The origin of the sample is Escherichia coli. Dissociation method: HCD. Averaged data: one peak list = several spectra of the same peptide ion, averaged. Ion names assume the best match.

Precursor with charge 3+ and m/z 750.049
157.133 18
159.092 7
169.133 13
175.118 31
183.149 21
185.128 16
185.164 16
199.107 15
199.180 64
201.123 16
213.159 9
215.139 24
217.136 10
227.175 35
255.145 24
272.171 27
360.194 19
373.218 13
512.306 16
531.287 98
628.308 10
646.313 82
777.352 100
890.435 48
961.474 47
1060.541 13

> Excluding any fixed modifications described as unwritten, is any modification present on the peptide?
No, none.

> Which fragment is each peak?
777.352 is y7; 531.287 is y5; 646.313 is y6; 199.180 is a2; 890.435 is y8; 961.474 is y9; 227.175 is b2; 175.118 is y1; 272.171 is y2; 255.145 is y2-NH3; 157.133 is internal AI-CO; 512.306 is b5; 185.128 is internal AI; 199.107 is internal TP; 373.218 is y3; 1060.541 is y10; 628.308 is y6-H2O

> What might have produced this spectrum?
IIGIDLGTTNSCVAIMDGTTPR 0.99

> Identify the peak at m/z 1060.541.
Ion: y10. m/z: 1060.541. Corresponds to the last 10 residues (VAIMDGTTPR), charge 1+.

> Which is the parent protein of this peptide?
Chaperone protein DnaK (dnaK, P0A6Y8), residues 4 to 25.